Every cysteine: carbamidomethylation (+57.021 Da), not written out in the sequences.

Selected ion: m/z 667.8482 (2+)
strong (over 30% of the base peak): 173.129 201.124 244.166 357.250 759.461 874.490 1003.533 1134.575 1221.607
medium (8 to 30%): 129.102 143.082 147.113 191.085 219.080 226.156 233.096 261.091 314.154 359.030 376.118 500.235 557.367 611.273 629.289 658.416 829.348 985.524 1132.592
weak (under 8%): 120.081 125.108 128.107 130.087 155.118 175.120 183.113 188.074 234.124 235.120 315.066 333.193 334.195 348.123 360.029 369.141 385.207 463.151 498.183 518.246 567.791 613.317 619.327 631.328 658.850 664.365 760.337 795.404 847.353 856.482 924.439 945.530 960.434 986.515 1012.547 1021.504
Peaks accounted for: y1 +K 147.113 | y2 +P 244.166 | y3 +L 357.250 | y5 +SI 557.367 | y6 +T 658.416 | y7 +T 759.461 | y8 +D 874.490 | y9 +E 1003.533 | y10 +M 1134.575 | y10^2+ 567.791 | y11 +S 1221.607 | b2 +LS 201.124 | y1-H2O 129.102 | y1-NH3 130.087 | y2-H2O 226.156 | y8-H2O 856.482 | y9-H2O 985.524 | y9-NH3 986.515 | b2-H2O 183.113 | b3-H2O 314.154 | b8-H2O 847.353 | b9-H2O 960.434 | a2 173.129 | parent-H2O^2+ 658.850 | int SM-CO 191.085 | int SM 219.080 | int ME-CO 233.096 | int ME 261.091 | int SME 348.123 | int MED 376.118 | int SMED 463.151
Proposed sequence: LSMEDTTSILPK
Est. probability: 99%
Could also be: nothing close
Chemical formula: C57H99N13O21S
Precursor error: +1.4 ppm
Measured neutral mass: 1333.682 Da
Residues the ladder does not order: S8-I9

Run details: In terms of species, the sample is from Homo sapiens. Which fragmentation method? HCD.